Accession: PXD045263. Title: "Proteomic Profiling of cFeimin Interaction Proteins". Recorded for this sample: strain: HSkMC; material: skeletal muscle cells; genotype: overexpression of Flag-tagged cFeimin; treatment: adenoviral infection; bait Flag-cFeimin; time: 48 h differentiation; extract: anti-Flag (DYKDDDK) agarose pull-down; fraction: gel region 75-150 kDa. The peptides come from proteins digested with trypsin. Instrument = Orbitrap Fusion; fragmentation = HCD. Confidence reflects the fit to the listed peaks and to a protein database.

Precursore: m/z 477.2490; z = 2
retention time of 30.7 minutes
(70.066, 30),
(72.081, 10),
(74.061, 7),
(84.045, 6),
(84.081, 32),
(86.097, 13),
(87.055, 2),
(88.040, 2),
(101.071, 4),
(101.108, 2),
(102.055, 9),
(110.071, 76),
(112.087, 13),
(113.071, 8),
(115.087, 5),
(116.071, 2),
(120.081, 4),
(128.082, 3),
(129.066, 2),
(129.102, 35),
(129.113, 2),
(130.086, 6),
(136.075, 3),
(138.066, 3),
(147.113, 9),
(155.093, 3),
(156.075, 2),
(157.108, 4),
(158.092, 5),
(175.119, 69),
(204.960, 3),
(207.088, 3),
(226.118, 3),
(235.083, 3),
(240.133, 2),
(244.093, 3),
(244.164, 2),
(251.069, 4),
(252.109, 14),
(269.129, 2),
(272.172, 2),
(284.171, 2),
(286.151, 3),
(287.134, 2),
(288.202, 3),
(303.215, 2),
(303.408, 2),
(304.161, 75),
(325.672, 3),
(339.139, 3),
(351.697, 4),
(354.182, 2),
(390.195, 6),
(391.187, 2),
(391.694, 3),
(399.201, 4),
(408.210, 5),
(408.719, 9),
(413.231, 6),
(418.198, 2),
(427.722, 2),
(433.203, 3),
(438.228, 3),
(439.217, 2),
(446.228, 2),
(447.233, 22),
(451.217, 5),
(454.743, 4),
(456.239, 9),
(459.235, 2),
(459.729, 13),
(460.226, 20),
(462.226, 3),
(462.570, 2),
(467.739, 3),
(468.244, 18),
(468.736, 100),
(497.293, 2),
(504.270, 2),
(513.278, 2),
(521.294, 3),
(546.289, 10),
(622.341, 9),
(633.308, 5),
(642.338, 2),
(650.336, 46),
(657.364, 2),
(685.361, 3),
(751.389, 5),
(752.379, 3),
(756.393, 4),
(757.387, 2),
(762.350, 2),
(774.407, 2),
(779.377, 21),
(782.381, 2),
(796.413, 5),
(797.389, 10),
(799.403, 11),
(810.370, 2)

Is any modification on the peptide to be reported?
No reportable modification.

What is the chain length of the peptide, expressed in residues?
It has 7 residues.

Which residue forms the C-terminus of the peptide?
Arginine, R.

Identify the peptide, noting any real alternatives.
HNRLEER
P(correct): 99%
Also possible: nothing close

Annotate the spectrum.
175.119 y1 +R | 304.161 y2 +E | 433.203 y3 +E | 546.289 y4 +L | 351.697 y5++ +R | 408.719 y6++ +N | 252.109 b2 +HN | 408.210 b3 +R | 521.294 b4 +L | 650.336 b5 +E | 325.672 b5++ | 779.377 b6 +E | 390.195 b6++ | 157.108 y1-H2O | 158.092 y1-NH3 | 286.151 y2-H2O | 287.134 y2-NH3 | 685.361 y5-NH3 | 799.403 y6-NH3 | 235.083 b2-NH3 | 391.187 b3-NH3 | 504.270 b4-NH3 | 633.308 b5-NH3 | 762.350 b6-NH3 | 622.341 a5 | 468.244 precursor-H2O++ | 468.736 precursor-NH3++ | 513.278 internal-NRLE | 84.045 imm(E-H2O) | 86.097 imm(L/I) | 87.055 imm(N) | 102.055 imm(E) | 110.071 imm(H) | 112.087 imm(R-NH3) | 129.113 imm(R)

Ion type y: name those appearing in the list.
y1, y2, y3, y4, y5 and y6.